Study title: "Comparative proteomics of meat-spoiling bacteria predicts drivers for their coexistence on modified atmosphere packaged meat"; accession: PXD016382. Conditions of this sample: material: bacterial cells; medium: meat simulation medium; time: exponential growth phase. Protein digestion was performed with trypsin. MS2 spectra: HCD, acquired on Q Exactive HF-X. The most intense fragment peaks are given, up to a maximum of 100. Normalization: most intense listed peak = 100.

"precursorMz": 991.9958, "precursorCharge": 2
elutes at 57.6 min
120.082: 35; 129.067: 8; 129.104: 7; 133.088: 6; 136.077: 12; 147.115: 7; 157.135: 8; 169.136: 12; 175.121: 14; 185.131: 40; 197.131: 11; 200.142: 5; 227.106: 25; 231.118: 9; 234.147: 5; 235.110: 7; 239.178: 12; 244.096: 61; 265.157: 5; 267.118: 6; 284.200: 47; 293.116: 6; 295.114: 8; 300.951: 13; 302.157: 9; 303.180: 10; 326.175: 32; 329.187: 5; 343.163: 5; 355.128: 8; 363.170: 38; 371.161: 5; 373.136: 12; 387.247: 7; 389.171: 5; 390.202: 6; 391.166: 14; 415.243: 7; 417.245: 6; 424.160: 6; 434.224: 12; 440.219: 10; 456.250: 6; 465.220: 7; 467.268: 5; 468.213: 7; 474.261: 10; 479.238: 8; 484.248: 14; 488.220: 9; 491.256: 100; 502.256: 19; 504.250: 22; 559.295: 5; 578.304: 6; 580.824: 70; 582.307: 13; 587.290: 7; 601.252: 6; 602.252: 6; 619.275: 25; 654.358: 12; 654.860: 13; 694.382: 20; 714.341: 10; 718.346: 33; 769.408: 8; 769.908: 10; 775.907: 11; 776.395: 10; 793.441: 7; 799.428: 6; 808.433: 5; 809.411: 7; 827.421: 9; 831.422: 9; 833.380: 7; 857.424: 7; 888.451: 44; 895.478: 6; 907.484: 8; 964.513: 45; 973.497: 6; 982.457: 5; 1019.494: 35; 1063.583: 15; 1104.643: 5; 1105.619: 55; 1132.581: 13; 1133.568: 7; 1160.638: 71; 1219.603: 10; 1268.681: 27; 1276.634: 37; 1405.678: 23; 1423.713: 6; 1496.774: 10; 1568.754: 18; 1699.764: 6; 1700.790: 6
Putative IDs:
#1 IAVMYEGSLMGIVDNNEK: almost certain, 99%
PTMs: none | Calculated mass: 1981.9489 Da | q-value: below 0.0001 | Source protein: Sugar ABC transporter ATP-binding protein (KIJ12_03845, A0A9Q3XT51)
Fragment ions: 147.115 y1 | 390.202 y3 | 504.250 y4 | 619.275 y5 | 718.346 y6 | 831.422 y7 | 888.451 y8 | 1019.494 y9 | 1132.581 y10 | 1219.603 y11 | 1276.634 y12 | 1405.678 y13 | 1568.754 y14 | 185.131 b2 | 284.200 b3 | 415.243 b4 | 578.304 b5 | 129.104 y1-H2O | 602.252 y5-NH3 | 157.135 a2 | 387.247 a4 | 302.157 int(AVM) | 424.160 int(MYE) | 465.220 int(AVMY) | 136.077 Y immonium
Probable second peptide in the scan: EENIDIYPISGTGSAIFR (2+), giving 175.121 y1 | 373.136 b3 | 601.252 b5 | 714.341 b6 | 895.478 y9 | 1105.619 y11 | 1268.681 y12